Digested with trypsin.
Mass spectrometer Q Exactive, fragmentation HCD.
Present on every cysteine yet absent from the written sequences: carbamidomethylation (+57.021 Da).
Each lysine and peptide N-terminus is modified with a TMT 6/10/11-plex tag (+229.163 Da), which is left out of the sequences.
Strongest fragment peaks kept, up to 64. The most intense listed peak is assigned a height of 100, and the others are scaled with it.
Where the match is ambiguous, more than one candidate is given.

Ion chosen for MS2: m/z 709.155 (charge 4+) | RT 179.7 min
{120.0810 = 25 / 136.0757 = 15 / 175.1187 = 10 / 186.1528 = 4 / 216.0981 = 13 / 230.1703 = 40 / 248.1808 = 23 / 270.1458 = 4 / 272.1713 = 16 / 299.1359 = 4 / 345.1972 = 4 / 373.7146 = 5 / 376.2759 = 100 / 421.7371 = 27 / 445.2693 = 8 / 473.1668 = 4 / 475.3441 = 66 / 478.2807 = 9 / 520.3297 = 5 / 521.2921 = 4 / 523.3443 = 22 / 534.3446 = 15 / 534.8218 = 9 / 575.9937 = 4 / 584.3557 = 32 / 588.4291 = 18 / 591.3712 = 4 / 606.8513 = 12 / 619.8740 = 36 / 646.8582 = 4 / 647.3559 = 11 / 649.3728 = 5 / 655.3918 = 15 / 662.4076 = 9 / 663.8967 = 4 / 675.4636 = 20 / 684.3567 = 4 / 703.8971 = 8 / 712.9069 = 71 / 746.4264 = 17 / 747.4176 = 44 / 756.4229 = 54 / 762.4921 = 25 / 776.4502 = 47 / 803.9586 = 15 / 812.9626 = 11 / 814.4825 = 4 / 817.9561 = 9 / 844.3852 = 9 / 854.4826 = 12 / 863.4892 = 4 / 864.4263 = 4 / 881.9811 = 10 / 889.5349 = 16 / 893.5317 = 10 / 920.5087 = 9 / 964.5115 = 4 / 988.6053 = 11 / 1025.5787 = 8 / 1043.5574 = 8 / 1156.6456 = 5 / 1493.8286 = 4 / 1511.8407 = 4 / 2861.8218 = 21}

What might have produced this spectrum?
NLRNDLLVAADSITNTMSSLVK
Probability: 99%

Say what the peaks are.
216.0981: int(TN), 230.1703: tag ion, 376.2759: y1, 421.7371: b5(2+), 475.3441: y2, 478.2807: b6(2+), 534.8218: b7(2+), 584.3557: b8(2+), 588.4291: y3, 619.8740: b9(2+), 655.3918: b10(2+), 675.4636: y4, 703.8971: b11-18(2+), 712.9069: b11(2+), 747.4176: b12-18(2+), 756.4229: b12(2+), 762.4921: y5, 803.9586: b13-18(2+), 812.9626: b13(2+), 854.4826: b14-18(2+), 863.4892: b14(2+), 893.5317: y6, 920.5087: b15(2+), 1493.8286: b12-18, 1511.8407: b12

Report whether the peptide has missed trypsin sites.
1, on the C-terminal side of R3.

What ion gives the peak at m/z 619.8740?
The ion b9(2+) gives the peak at m/z 619.8740; it corresponds to the first 9 residues (NLRNDLLVA), charge 2+.

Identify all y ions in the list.
y1, y2, y3, y4, y5 and y6.